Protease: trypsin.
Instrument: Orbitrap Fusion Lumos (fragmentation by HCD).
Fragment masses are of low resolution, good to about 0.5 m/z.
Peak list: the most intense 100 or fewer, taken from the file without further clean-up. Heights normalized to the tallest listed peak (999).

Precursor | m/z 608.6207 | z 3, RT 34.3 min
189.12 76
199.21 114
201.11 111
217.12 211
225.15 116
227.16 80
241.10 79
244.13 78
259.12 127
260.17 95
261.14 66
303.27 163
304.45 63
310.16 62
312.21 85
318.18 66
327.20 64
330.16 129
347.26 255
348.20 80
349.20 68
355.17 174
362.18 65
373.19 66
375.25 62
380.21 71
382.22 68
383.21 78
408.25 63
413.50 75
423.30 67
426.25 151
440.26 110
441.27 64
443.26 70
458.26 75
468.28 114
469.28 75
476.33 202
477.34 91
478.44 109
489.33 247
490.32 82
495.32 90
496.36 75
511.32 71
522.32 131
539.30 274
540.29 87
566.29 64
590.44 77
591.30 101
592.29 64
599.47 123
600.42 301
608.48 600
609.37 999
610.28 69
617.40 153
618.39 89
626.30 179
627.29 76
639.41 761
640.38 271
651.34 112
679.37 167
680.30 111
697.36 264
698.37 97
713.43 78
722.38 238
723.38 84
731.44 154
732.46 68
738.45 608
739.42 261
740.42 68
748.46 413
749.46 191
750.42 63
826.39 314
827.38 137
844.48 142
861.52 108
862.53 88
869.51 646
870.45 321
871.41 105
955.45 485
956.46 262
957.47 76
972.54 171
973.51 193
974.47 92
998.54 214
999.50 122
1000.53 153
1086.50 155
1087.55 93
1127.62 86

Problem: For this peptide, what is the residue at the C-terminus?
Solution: Lysine, written K.

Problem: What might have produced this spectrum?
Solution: SHSNLSAEEMVYESLK, probability 99%

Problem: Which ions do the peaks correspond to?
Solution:
- y5+, 639.41
- y7+, 869.51
- y6+, 738.45
- b9+, 955.45
- y7+ isotope, 870.45
- b8+, 826.39
- b5+, 539.30
- y5+ isotope, 640.38
- b7+, 697.36
- b9+ isotope, 956.46
- y3+, 347.26
- y8+, 998.54
- y4+, 476.33
- b6+, 626.30
- b7-H2O+, 679.37
- b10+, 1086.50
- b4+, 426.25
- b8+ isotope, 827.38
- b5-NH3+, 522.32
- y8+ isotope, 999.50
- b2+, 225.15
- b9++, 478.44
- b7+ isotope, 698.37
- b10+ isotope, 1087.55
- b5+ isotope, 540.29
- y9+, 1127.62
- b3+, 312.21
- b6+ isotope, 627.29
- y4-H2O+, 458.26
- a5+, 511.32
- b4-H2O+, 408.25

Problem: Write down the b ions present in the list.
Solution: b2, b3, b4, b5, b6, b7, b8, b9 and b10.

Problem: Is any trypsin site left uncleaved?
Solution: No site was missed.